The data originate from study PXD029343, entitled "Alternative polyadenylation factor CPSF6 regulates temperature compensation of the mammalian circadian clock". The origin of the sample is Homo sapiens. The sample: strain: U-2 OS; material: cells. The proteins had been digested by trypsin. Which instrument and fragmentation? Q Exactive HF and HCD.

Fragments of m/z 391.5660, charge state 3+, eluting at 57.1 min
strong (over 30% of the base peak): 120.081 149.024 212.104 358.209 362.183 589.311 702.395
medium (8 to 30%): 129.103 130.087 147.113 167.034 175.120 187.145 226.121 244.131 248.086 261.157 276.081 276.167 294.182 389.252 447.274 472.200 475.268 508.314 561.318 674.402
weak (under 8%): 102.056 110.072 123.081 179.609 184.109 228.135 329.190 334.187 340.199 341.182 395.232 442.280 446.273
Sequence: TKQIQQWIK (confidence 0.90)
Chemical formula: C54H89N15O14 | Monoisotopic mass: 1171.6713 Da | Error: +4.1 ppm | Order not shown by the fragments: T1-Q3, W7-I8
Marked peaks:
y1-H2O+: 129.103
y1-NH3+: 130.087
y1+: 147.113
b3++: 179.609
b3-H2O+: 340.199
b3-NH3+: 341.182
b3+: 358.209
y3+: 446.273
y5+: 702.395